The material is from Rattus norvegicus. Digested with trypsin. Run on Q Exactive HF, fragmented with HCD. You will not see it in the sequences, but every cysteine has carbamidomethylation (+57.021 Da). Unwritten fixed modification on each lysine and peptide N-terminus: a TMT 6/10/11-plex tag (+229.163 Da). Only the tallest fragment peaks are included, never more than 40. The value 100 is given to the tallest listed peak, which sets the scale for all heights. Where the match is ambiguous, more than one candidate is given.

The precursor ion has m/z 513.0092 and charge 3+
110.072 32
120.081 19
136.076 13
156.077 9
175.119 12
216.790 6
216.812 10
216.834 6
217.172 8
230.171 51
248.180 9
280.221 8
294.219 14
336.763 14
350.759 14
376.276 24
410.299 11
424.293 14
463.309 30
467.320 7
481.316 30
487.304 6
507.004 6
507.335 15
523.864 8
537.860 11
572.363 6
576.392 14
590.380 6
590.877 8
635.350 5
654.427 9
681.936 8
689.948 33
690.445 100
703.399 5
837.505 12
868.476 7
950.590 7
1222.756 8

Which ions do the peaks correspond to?
m/z 120.081: F immonium
m/z 230.171: intact tag
m/z 294.219: b1 2+
m/z 350.759: b2 2+
m/z 376.276: y1
m/z 424.293: b3 2+
m/z 463.309: y2
m/z 481.316: b4 2+
m/z 507.004: precursor-H2O 3+
m/z 507.335: precursor-NH3 3+
m/z 537.860: b5 2+
m/z 572.363: b6-H2O 2+
m/z 576.392: y3
m/z 837.505: y5
m/z 950.590: y6

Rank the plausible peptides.
KLFNLSK (99%)

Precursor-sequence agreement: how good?
The calculated m/z equals 513.0075; accordingly, the error equals +3.2 ppm.

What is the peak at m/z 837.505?
That peak, m/z 837.505, is y5: the last 5 residues (FNLSK), charge 1+.

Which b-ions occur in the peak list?
b1, b2, b3, b4 and b5.

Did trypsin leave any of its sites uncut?
No cut occurred after K1, so the count is 1.